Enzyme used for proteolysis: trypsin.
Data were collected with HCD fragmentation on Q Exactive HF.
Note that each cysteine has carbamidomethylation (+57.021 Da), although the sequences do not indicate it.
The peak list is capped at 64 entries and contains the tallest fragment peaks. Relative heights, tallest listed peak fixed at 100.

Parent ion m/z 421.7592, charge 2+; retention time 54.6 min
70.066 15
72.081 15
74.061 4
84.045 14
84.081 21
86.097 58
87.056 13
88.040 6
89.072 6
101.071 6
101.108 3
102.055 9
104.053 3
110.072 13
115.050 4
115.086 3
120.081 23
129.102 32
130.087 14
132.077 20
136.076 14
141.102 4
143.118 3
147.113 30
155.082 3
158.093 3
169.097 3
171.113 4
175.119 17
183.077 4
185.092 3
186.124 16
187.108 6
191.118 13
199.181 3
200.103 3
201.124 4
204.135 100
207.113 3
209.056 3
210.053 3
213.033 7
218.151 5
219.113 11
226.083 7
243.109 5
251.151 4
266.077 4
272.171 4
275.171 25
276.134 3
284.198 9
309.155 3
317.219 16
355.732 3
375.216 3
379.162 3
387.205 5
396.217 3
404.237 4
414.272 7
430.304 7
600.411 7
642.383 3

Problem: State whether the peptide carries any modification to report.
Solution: No, there is none to report.

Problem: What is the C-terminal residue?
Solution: Lysine, written K.

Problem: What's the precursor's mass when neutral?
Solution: The m/z less the proton mass (1.00728), all multiplied by 2, is 841.504 Da.

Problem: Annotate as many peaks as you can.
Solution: 84.045 [imm. Q-17]; 84.081 [imm. K-17]; 86.097 [imm. L/I]; 87.056 [a1]; 101.071 [imm. Q]; 101.108 [imm. K]; 129.102 [y1-18]; 130.087 [y1-17]; 147.113 [y1]; 186.124 [y2-18]; 187.108 [y2-17]; 204.135 [y2]; 226.083 [b2-17]; 243.109 [b2]; 284.198 [internal-GLL]; 317.219 [y3]; 430.304 [y4]; 600.411 [y6]

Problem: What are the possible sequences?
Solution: NQGLLIGK (0.99)

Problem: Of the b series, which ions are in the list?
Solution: b2.

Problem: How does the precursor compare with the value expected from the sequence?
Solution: From the calculated m/z, 421.7584, an error of +2.0 ppm follows.